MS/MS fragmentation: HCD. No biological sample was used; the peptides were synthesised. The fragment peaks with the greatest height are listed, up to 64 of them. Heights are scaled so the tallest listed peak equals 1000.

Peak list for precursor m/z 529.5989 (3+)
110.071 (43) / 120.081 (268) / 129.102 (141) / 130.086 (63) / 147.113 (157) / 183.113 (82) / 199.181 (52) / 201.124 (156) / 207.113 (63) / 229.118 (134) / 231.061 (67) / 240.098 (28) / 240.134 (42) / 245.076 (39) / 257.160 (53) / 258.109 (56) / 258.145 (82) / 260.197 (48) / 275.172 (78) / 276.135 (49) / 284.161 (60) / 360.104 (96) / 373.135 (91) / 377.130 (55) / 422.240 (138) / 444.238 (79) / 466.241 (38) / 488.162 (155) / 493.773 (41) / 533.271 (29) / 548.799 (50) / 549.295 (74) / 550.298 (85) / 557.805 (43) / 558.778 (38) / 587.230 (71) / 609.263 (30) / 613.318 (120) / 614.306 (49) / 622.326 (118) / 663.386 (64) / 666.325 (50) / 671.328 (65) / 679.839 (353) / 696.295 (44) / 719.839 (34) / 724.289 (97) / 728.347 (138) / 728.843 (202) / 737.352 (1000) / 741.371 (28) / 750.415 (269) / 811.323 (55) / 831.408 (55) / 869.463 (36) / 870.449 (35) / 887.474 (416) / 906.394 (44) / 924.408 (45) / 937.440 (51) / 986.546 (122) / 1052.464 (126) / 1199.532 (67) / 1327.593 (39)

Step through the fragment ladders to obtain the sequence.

The precursor appears at m/z 529.5989 with charge 3+; its neutral mass is 1585.775 Da.

The y series is read from the C-terminus and starts from water plus a proton (19.018):
y1 147.113: +128.095 = K
y2 275.172: +128.059 = Q
y3 422.240: +147.068 = F
y4 550.298: +128.058 = Q
y5 663.386: +113.088 = L/I
y6 750.415: +87.029 = S
y7 887.474: +137.059 = H
y8 986.546: +99.072 = V
From the final y ion to the full peptide (MH+): 600.24 = a gap (residues unknown)

Reading from the N-terminal end, the b series starts at a proton (1.007):
b2 229.118: +228.111 = a gap (could be D + L/I, or E + V, or M + P, in either order)
b? 924.408: +695.290 = a gap (residues unknown)

b 229.118 plus y 986.546 differs from the neutral mass plus two protons by 372.13 = a gap (residues unknown)

Reading, N- to C-terminus: [228.111 Da][372.13 Da]VHSLQFQK (unresolved stretches are given as masses). Each L may be isoleucine.

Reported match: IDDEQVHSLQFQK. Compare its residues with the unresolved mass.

Gap 228.111 -> ID (228.111)
Gap 372.13 -> DEQ (372.128)
The peptide's calculated mass is 1585.774 Da.

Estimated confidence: confident, 99%
Peak assignments: 110.071 H immonium, 120.081 F immonium, 129.102 y1-H2O, 130.086 y1-NH3, 147.113 y1, 201.124 a2, 229.118 b2, 231.061 int. DD, 240.098 int. EQ-H2O, 245.076 int. DE, 257.160 y2-H2O, 258.109 int. EQ, 258.145 y2-NH3, 275.172 y2, 276.135 int. QF, 360.104 int. DDE, 373.135 int. DEQ, 422.240 y3, 444.238 y7++, 466.241 int. HSLQ, 488.162 int. DDEQ, 493.773 y8++, 533.271 y4-NH3, 548.799 y9-H2O++, 549.295 y9-NH3++, 550.298 y4, 557.805 y9++, 613.318 y10-H2O++, 622.326 y10++, 663.386 y5, 671.328 y11-NH3++, 679.839 y11++, 728.347 y12-H2O++, 728.843 y12-NH3++, 737.352 y12++, 750.415 y6, 869.463 y7-H2O, 870.449 y7-NH3, 887.474 y7, 906.394 b8-H2O, 924.408 b8, 986.546 y8